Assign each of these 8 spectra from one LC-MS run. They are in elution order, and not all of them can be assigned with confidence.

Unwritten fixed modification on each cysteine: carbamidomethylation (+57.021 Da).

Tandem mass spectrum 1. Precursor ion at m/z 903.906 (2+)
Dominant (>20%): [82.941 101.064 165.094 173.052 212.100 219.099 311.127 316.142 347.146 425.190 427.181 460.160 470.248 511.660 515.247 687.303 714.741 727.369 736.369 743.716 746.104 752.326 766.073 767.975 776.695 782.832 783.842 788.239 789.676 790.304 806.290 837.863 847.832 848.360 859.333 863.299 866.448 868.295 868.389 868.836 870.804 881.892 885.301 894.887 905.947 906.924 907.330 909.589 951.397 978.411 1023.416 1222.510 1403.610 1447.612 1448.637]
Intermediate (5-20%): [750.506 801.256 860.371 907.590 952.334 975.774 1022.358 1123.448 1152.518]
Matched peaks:
y2 +EA: 219.099
y12: 1123.448
b12: 1222.510
parent-18^2+: 894.887
Rank 1: IEQAELTAGAEAAPTPEA with a calcium ion in place of two protons (+37.947 Da) (unlocalised)
Confidence: long shot, 30%
Other possibilities: anything else (likely, 70%)
Neutral mass: 1805.797 Da

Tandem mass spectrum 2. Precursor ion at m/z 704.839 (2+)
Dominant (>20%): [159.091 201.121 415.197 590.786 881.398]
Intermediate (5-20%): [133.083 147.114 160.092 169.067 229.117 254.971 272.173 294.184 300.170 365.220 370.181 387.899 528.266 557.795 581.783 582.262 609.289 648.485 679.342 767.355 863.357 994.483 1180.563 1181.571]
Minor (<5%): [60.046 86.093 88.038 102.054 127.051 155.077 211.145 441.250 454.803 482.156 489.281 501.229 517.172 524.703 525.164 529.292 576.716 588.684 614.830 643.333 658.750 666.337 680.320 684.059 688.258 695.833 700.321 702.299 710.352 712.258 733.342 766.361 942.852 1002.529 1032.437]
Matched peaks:
y1 +K: 147.114
y2 +F: 294.184
y3 +A: 365.220
y5 +N[+0.9840]E: 609.289
y6 +A: 680.320
y7 +S: 767.355
y8 +N: 881.398
y9 +L: 994.483
y10 +W: 1180.563
y10^2+: 590.786
b2 +DI: 229.117
b3 +W: 415.197
y10-18^2+: 581.783
a1: 88.038
a2: 201.121
parent-18^2+: 695.833
int IW-28: 272.173
int IW: 300.170
E immonium: 102.054
W immonium: 159.091
W immonium isotope: 160.092
y10 isotope: 1181.571
Rank 1: DIWLNSAN[+0.9840]EAFK
Confidence: very likely, 95%
Cleavages seen: 9 of 11; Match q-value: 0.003; Neutral mass: 1407.663 Da; Order taken from the database: D1-I2, N8-E9

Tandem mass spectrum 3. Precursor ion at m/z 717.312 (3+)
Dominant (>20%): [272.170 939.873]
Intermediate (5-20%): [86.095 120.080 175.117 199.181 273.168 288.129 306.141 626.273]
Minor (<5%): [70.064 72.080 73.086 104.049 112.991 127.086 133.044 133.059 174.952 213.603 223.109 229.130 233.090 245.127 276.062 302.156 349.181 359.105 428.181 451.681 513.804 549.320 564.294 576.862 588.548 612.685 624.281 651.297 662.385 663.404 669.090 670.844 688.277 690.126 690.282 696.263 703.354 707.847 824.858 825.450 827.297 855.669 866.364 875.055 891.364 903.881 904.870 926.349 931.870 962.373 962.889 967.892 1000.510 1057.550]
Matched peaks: -
Rank 1: not identified
Neutral mass: 2148.914 Da

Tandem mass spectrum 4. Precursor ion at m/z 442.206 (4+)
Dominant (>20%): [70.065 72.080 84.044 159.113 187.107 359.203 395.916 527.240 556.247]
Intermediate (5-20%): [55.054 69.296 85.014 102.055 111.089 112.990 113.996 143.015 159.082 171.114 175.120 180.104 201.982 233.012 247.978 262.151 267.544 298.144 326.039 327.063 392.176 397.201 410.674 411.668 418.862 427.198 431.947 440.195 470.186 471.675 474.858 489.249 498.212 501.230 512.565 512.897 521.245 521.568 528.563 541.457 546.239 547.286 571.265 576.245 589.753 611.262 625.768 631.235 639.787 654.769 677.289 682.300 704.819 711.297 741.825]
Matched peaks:
y1 +R: 175.120
y2 +S: 262.151
y3 +P: 359.203
y3^2+: 180.104
y12^2+: 741.825
b2 +VS: 187.107
a2: 159.113
P immonium: 70.065
V immonium: 72.080
E-18 immonium: 84.044
E immonium: 102.055
Rank 1: VSPEAVLQWTEEPSR and a calcium ion in place of two protons (+37.947 Da), position not fixed by the fragments
Confidence: long shot, 35%
Other possibilities: anything else (likely, 65%)
Neutral mass: 1764.795 Da

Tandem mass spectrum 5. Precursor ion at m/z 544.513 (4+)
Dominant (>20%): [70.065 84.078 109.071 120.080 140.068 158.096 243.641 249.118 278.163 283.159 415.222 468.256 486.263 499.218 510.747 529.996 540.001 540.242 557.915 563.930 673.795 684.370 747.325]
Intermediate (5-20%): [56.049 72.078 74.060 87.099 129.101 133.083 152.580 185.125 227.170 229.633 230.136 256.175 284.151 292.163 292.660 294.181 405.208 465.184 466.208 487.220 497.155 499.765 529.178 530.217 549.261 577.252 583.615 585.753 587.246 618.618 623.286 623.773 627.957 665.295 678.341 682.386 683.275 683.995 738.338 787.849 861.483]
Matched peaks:
y1^2+ +K: 74.060
y2 +F: 294.181
y9^2+: 530.217
y11^2+ +SV: 623.286
y12^2+ +T: 673.795
y13^2+ +F: 747.325
b2 +RV: 256.175
b4 +ET: 486.263
b4^2+: 243.641
b5^2+ +P: 292.163
b6 +V: 682.386
y1-18: 129.101
y3-18: 405.208
y12-17^2+: 665.295
y13-18^2+: 738.338
y14-18^2+: 787.849
b2-17^2+: 120.080
b4-18: 468.256
b5-18^2+: 283.159
P immonium: 70.065
V immonium: 72.078
Rank 1: RVETPVFTSVGNVVNDEFK + a calcium ion in place of two protons (+37.947 Da) (site open)
Confidence: very likely, 90%
Neutral mass: 2174.023 Da

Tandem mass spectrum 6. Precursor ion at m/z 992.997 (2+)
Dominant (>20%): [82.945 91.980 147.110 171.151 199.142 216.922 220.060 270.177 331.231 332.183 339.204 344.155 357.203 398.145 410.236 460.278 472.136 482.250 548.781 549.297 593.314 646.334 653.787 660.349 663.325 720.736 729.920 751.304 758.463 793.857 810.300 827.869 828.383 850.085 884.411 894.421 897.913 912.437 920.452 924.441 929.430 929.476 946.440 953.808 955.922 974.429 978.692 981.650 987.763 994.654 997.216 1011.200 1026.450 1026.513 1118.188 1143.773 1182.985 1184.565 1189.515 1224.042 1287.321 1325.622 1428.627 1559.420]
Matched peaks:
y1 +K: 147.110
y3 +IA: 331.231
y4 +E: 460.278
y6 +AE: 660.349
b2 +VV: 199.142
b3 +A: 270.177
b9: 912.437
b12 +LHY: 1325.622
b12^2+: 663.325
b15^2+ +AEE: 827.869
b16^2+ +I: 884.411
b5-18: 410.236
b9-18: 894.421
a2: 171.151
Rank 1: VVAASVDTFLHYAEEIAK plus a sodium ion in place of a proton (+21.982 Da), site not determined
Confidence: toss-up, 40%
Other possibilities: anything else (toss-up, 60%)
Neutral mass: 1983.979 Da

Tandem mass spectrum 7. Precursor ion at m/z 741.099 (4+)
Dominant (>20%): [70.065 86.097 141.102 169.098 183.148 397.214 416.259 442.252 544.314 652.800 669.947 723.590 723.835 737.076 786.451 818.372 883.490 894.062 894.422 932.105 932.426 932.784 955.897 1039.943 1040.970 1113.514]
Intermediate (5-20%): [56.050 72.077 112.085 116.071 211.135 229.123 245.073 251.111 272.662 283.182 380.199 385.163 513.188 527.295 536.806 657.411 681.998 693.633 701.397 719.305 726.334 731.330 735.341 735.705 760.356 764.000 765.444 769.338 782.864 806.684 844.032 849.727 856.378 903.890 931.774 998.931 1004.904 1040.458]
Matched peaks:
y4: 416.259
y5 +Q: 544.314
y5^2+: 272.662
y6 +L: 657.411
y7 +E: 786.451
y8 +P: 883.490
y8^2+: 442.252
y12^2+: 652.800
y13^2+ +F: 726.334
y14^2+ +I: 782.864
y18^2+: 998.931
b2 +AP: 169.098
b4 +ID: 397.214
y5-17: 527.295
a2: 141.102
P immonium: 70.065
L/I immonium: 86.097
R-17 immonium: 112.085
Rank 1: APIDIQVVEGMDEIFPGNDPELQGALR plus a calcium ion in place of two protons (+37.947 Da), site not determined
Confidence: toss-up, 40%
Other possibilities: anything else (toss-up, 60%)
Neutral mass: 2960.367 Da

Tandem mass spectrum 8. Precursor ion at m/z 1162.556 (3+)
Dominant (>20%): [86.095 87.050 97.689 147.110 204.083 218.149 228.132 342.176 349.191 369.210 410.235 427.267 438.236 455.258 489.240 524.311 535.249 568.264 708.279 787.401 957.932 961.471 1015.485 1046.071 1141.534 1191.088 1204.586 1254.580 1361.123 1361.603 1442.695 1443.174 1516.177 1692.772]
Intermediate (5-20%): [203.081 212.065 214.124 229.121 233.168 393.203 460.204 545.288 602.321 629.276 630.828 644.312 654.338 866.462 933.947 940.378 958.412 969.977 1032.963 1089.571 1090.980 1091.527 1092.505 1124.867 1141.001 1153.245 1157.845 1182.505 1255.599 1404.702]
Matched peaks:
y1 +K: 147.110
y2 +A: 218.149
y3 +M: 349.191
y5 +DA: 535.249
y11: 1089.571
y11^2+: 545.288
y12 +D: 1204.586
y14 +SI: 1404.702
y21^2+: 1015.485
y25^2+: 1254.580
y27^2+ +NV: 1361.123
y28^2+ +Y: 1442.695
y29^2+ +F: 1516.177
y32^3+ +NNL: 1124.867
b2 +LN: 228.132
b3 +N: 342.176
b4 +L: 455.258
b5 +F: 602.321
b4-17: 438.236
b8-17: 961.471
a4: 427.267
int PASI: 369.210
int NNLF: 489.240
L/I immonium: 86.095
Rank 1: LNNLFYNVEVVEDAGVDPASIDSPSALVDAMAK, carrying a sodium ion in place of a proton (+21.982 Da) at an undetermined site
Confidence: toss-up, 40%
Other possibilities: anything else (toss-up, 60%)
Neutral mass: 3484.646 Da

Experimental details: The sample comes from Haloferax mediterranei ATCC 33500. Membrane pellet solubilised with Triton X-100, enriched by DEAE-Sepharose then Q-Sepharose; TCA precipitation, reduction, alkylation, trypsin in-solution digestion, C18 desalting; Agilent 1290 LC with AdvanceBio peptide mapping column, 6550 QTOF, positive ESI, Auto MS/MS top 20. Conditions of this sample: strain: R-4 (ATCC 33500); material: membrane fraction (detergent micelles); genotype: wild type; treatment: anaerobic with 50 mM nitrate (denitrifying); time: 6 days anaerobic incubation; medium: 20% salt water with 0.5% yeast extract; extract: Triton X-100 solubilised membrane proteins; method: reversed-phase peptide LC, positive ESI QTOF, Auto MS/MS. The digestion used trypsin. Fragmentation was carried out by CID.